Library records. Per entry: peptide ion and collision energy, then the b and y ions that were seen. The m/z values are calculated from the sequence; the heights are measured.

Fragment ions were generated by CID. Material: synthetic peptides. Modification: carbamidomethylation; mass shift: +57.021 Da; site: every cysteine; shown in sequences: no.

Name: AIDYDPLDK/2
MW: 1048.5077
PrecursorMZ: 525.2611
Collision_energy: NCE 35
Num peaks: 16
185.128 160 b2
262.140 19 y2
300.155 90 b3
375.224 8 y3
433.201 11 y7(2+)
463.219 38 b4
472.277 54 y4
489.743 23 y8(2+)
578.246 43 b5
587.304 87 y5
675.298 16 b6
750.367 153 y6
788.383 20 b7
865.394 999 y7
903.409 18 b8
978.478 2 y8

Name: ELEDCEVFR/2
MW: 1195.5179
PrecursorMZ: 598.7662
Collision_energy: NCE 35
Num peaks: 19
175.119 77 y1
243.134 48 b2
322.187 999 y2
355.668 31 y5(2+)
372.177 32 b3
413.182 49 y6(2+)
421.256 360 y3
477.703 216 y7(2+)
487.203 35 b4
534.245 55 y8(2+)
550.298 326 y4
647.234 15 b5
710.329 312 y5
776.277 20 b6
825.356 518 y6
875.345 57 b7
954.399 252 y7
1022.414 40 b8
1067.483 11 y8

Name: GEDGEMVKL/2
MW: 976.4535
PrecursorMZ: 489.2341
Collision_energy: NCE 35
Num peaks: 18
187.071 111 b2
245.657 1 y4(2+)
260.197 498 y2
302.098 66 b3
310.178 1 y5(2+)
359.120 204 b4
359.265 204 y3
396.202 25 y7(2+)
423.687 544 b8(2+)
460.723 999 y8(2+)
488.162 1 b5
619.203 68 b6
619.348 68 y5
676.370 86 y6
718.271 626 b7
791.397 310 y7
846.366 268 b8
920.439 3 y8

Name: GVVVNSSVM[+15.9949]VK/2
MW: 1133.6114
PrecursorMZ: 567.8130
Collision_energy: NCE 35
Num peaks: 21
246.181 62 y2
256.166 350 b3
290.162 4 y5(2+)
355.234 264 b4
390.700 15 y7(2+)
393.217 221 y3
440.234 76 y8(2+)
469.277 145 b5
489.768 590 y9(2+)
492.285 170 y4
539.302 267 y10(2+)
556.309 131 b6
579.317 209 y5
643.341 52 b7
666.349 387 y6
742.409 84 b8
780.392 999 y7
879.460 599 y8
889.445 93 b9
978.529 131 y9
988.513 182 b10

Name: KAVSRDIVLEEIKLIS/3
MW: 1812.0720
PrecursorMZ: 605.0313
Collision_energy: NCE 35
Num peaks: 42
200.139 32 b2
219.134 85 y2
271.674 18 b5(2+)
287.202 11 y5(2+)
299.208 20 b3
329.188 65 b6(2+)
332.218 23 y3
351.723 11 y6(2+)
385.730 104 b7(2+)
416.245 35 y7(2+)
435.264 247 b8(2+)
460.313 83 y4
472.787 164 y8(2+)
491.806 319 b9(2+)
522.321 66 y9(2+)
542.341 179 b5
556.327 332 b10(2+)
573.397 236 y5
578.863 273 y10(2+)
620.848 344 b11(2+)
657.368 72 b6
677.390 437 b12(2+)
702.440 158 y6
714.427 78 y12(2+)
741.438 628 b13(2+)
757.943 304 y13(2+)
770.452 271 b7
797.980 608 b14(2+)
807.477 395 y14(2+)
831.482 149 y7
842.996 999 y15(2+)
854.522 970 b15(2+)
869.520 142 b8
944.566 113 y8
982.604 74 b9
1043.635 13 y9
1111.647 37 b10
1156.719 16 y10
1240.690 11 b11
1271.746 3 y11
1353.774 25 b12
1481.869 2 b13

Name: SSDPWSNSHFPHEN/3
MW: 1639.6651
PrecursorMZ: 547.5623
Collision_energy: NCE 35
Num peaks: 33
175.071 22 b2
200.085 4 y3(2+)
262.103 2 y2
290.098 48 b3
322.145 1 y5(2+)
387.151 4 b4
390.675 5 y6(2+)
399.162 5 y3
434.191 47 y7(2+)
491.212 13 y8(2+)
496.215 13 y4
499.702 11 b9(2+)
534.728 23 y9(2+)
573.230 7 b5
573.236 7 b10(2+)
621.762 1 b11(2+)
627.768 48 y10(2+)
643.283 8 y5
660.262 2 b6
676.294 999 y11(2+)
690.292 20 b12(2+)
733.808 733 y12(2+)
754.813 17 b13(2+)
774.305 4 b7
777.324 58 y13(2+)
780.342 2 y6
861.337 1 b8
867.374 3 y7
981.417 1 y8
998.396 1 b9
1068.449 2 y9
1145.465 1 b10
1254.529 1 y10

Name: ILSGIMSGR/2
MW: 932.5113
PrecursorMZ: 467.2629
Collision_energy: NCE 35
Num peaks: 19
175.119 14 y1
227.175 290 b2
232.140 15 y2
282.152 4 y5(2+)
310.663 6 y6(2+)
314.207 71 b3
319.172 81 y3
354.179 30 y7(2+)
371.229 100 b4
410.721 42 y8(2+)
450.213 454 y4
484.313 184 b5
563.297 91 y5
615.353 69 b6
620.318 138 y6
702.385 12 b7
707.350 999 y7
759.407 6 b8
820.435 45 y8